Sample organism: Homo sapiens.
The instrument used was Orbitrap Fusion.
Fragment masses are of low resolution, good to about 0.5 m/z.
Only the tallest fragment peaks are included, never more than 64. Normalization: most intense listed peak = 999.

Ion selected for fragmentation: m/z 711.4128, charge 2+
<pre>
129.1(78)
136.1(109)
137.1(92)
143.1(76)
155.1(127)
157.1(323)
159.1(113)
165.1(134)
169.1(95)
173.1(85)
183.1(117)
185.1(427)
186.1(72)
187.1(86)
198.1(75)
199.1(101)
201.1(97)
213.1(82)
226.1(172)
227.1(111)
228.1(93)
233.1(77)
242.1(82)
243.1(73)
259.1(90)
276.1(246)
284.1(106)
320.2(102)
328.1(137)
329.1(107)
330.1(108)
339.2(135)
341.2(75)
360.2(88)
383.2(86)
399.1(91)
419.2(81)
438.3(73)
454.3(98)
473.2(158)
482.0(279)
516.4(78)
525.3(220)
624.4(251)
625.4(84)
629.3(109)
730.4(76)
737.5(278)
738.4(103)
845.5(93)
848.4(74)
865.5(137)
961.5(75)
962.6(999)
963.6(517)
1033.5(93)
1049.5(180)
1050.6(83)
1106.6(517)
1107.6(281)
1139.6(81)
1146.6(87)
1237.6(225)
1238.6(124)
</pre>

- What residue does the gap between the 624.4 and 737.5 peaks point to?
  Gap 113.1: leucine or isoleucine (L/I), residue mass 113.1.

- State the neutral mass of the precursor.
  1420.811 Da [(m/z − 1.00728) × 2].

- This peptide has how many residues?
  The peptide has 14 residues.

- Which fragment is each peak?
  157.1 (a2); 185.1 (y1 or b2); 284.1 (y2); 383.2 (y3); 454.3 (y4); 482.0 (y9++); 516.4 (y10-H2O++); 525.3 (y5); 624.4 (y6); 625.4 (y6 13C); 737.5 (y7); 738.4 (y7 13C); 848.4 (y8-NH3); 865.5 (y8); 962.6 (y9); 963.6 (y9 13C); 1049.5 (y10); 1050.6 (y10 13C); 1106.6 (y11); 1107.6 (y11 13C); 1237.6 (y12 or b13)

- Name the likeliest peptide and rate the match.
  ALMGSPQLVAAVVR(+10.01)
Reliability: firm, 99%